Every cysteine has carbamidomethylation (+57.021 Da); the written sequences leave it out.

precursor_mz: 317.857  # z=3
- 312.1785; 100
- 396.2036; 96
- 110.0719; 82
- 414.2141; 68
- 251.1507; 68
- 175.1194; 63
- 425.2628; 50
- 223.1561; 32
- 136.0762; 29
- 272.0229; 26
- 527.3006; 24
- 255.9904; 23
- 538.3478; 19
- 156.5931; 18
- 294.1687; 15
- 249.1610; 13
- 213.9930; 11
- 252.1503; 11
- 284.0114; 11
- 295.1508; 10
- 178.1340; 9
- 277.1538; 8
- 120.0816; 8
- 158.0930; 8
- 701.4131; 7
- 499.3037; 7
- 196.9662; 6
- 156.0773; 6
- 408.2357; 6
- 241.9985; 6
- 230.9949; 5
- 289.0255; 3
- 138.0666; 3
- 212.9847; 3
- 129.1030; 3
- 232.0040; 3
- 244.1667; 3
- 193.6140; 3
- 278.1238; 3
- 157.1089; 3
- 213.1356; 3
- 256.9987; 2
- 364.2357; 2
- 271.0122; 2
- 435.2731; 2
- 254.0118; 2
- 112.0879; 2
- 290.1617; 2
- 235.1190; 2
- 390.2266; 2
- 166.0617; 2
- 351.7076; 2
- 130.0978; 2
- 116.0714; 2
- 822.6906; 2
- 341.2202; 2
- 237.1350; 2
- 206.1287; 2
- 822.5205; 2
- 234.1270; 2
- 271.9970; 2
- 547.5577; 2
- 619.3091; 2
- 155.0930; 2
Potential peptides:
#1 HLYLLHR - 98%
PTMs: none | Monoisotopic mass: 950.5450 Da | Share of listed intensity explained: 80% | Source protein: Protein FAM43A (FAM43A, Q8N2R8) | Stretches of unproven order: H1-L2
Assignments:
  110.0719 imm(H)
  112.0879 imm(R-NH3)
  136.0762 imm(Y)
  156.5931 y2++
  157.1089 y1-H2O
  158.0930 y1-NH3
  175.1194 y1
  213.1356 y3++
  223.1561 a2
  249.1610 int LY-CO
  251.1507 b2
  277.1538 int LY
  294.1687 y2-H2O
  295.1508 y2-NH3
  312.1785 y2
  364.2357 int LLH
  396.2036 b3-H2O
  408.2357 y3-NH3
  414.2141 b3
  425.2628 y3
  499.3037 a4
  527.3006 b4
  538.3478 y4
  701.4131 y5

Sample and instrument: The sample under study is from Homo sapiens. Fragmentation was carried out by HCD.